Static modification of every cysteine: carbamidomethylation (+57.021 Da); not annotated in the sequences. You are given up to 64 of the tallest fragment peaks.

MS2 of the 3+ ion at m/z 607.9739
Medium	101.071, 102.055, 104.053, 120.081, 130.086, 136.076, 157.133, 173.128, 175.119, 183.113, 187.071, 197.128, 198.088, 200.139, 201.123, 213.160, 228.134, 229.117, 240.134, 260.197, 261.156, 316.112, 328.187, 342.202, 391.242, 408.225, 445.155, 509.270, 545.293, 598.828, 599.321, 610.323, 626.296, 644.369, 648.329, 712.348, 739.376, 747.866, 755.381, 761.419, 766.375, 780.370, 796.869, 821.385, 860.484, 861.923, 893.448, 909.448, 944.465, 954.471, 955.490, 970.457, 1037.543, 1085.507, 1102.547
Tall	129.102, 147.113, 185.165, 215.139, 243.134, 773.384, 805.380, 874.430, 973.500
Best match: VLDAEEQKGANFEMLK
Conf.: 99%
Other candidates: none close
Mods: none
Formula: C79H128N20O27S
Calculated mass: 1820.8978 Da
Precursor mass error: +1.1 ppm
Matched intensity: 39%
Measured neutral mass: 1820.900 Da
Peptide ends: one end was not made by the enzyme
Fragment ions:
101.071: Imm-Q
102.055: Imm-E
104.053: Imm-M
120.081: Imm-F
129.102: y_1-H2O
130.086: y_1-NH3
147.113: y_1
185.165: a_2
213.160: b_2
260.197: y_2
316.112: int(DAE)
328.187: b_3
391.242: y_3
445.155: int(DAEE)
712.348: y_12++
747.866: y_13++
796.869: y_14-NH3++
805.380: y_14++
861.923: y_15++
909.448: y_8
1037.543: y_9

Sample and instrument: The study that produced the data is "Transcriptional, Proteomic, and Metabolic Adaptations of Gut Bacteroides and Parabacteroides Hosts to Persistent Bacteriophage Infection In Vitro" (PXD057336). Digestion protease: trypsin. Peptides were fragmented with HCD and the spectra were recorded on Orbitrap Exploris 480.